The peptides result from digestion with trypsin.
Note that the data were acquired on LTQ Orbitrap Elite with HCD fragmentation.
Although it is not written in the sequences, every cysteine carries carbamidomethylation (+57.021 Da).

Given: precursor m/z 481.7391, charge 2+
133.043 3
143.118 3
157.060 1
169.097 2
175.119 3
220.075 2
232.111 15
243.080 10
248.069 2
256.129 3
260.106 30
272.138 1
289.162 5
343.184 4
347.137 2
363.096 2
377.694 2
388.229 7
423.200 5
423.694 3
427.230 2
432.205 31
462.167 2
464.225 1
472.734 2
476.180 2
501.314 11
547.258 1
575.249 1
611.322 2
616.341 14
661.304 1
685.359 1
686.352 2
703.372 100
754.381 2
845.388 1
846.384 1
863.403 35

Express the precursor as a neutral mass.
Mass (neutral) 961.464 Da, computed as (m/z − 1.00728) × 2.

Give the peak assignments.
ion	m/z
y(6)	703.372
y(7)	863.403
y(7)++	432.205
b(2)	260.106
a(2)	232.111
y(5)	616.341
y(4)	501.314
y(3)	388.229
y(2)	289.162
y(7)-H2O++	423.200
y(6)-H2O++	343.184
imm(C(cam))	133.043
y(7)-NH3++	423.694
y(1)	175.119
internal CS	248.069
internal CSD	363.096
b(4)	462.167
b(3)	347.137
internal CS-CO	220.075
parent-H2O++	472.734
internal CSDL	476.180
y(6)-NH3	686.352
a(5)	547.258
y(6)-H2O	685.359
b(5)	575.249
y(2)-NH3	272.138
y(7)-NH3	846.384
y(7)-H2O	845.388

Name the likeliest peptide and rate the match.
VCSDLVNR
Posterior probability: 0.99
Other candidates: n/a

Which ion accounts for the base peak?
The ion y(6) gives the peak at m/z 703.372; it corresponds to the last 6 residues (SDLVNR), charge 1+.

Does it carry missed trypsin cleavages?
No site was missed.